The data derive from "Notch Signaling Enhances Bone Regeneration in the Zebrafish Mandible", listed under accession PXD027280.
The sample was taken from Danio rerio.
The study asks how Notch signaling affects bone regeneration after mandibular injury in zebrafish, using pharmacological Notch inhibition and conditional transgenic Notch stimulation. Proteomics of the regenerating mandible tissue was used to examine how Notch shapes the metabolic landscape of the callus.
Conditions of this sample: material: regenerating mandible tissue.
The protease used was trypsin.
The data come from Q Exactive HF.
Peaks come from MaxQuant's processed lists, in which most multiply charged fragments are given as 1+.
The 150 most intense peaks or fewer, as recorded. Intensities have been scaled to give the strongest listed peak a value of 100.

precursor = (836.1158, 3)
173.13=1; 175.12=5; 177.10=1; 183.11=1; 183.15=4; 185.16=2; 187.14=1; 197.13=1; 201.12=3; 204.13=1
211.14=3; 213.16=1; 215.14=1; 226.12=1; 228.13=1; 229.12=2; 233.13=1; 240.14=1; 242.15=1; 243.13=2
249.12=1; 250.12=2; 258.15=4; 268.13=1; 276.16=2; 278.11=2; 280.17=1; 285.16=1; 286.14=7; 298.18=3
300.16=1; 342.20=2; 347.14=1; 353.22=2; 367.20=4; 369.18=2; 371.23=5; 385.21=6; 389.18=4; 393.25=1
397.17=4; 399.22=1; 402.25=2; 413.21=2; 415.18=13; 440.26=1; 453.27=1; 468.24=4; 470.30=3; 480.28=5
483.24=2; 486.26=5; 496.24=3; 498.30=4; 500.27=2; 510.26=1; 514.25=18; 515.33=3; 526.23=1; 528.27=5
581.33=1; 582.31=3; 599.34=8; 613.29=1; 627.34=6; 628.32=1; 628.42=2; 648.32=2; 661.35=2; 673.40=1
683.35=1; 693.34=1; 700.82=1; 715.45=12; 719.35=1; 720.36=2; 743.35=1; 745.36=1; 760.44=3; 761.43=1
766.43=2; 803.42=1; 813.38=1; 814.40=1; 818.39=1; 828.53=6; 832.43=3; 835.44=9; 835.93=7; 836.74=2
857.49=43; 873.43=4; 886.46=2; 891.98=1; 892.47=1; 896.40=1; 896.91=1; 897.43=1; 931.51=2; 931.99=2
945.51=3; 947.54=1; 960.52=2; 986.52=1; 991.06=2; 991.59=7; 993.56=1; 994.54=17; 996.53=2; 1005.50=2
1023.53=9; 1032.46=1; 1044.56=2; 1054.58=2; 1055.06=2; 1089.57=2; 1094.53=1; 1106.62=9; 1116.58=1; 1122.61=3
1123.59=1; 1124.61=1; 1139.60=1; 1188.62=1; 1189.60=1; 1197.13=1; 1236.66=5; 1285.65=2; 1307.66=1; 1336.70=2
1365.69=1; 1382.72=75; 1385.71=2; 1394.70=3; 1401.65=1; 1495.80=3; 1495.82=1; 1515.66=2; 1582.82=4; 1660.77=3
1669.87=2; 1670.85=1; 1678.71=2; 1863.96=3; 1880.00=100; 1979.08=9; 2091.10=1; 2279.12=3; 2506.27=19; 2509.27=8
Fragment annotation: 175.12 is y1 +R | 673.40 is y6 | 760.44 is y7 +S | 857.49 is y8 +P | 994.54 is y9 +H | 1122.61 is y10 +Q | 1285.65 is y11 +Y | 1382.72 is y12 +P | 1495.80 is y13 +L | 1582.82 is y14 +S | 1669.87 is y15 +S | 891.98 is y16++ +I | 1880.00 is y17 +P | 1979.08 is y18 +V | 1197.13 is y22++ | 229.12 is b2 +IN[Deamidated] | 286.14 is b3 +G | 399.22 is b4 +L | 528.27 is b5 +E | 627.34 is b6 +V | 1124.61 is b11 | 2091.10 is b20 | 1365.69 is y12-NH3 | 683.35 is y12-NH3++ | 931.51 is y17-H2O++ | 931.99 is y17-NH3++ | 1188.62 is y22-NH3++ | 268.13 is b3-H2O | 510.26 is b5-H2O | 1106.62 is b11-H2O | 201.12 is a2 | 258.15 is a3 | 371.23 is a4 | 500.27 is a5 | 599.34 is a6 | 183.15 is internal-PI-CO | 197.13 is internal-VP | 211.14 is internal-PI | 215.14 is internal-LE-CO | 242.15 is internal-IQ | 243.13 is internal-LE | 280.17 is internal-PIS-H2O | 298.18 is internal-PIS | 300.16 is internal-GLE | 342.20 is internal-LEV | 385.21 is internal-PISS | 389.18 is internal-PYQ | 415.18 is internal-N[Deamidated]GLE
Matches:
- IN[Deamidated]GLEVPISSLPYQHPSGSIQIR, probability 0.99
Elemental formula: C112H180N30O35
Share of listed intensity explained: 59%
Bonds covered: 19 of 22
Source protein: Vitellogenin 2 (vtg2, Q1MTC4)
Measured neutral mass: 2505.326 Da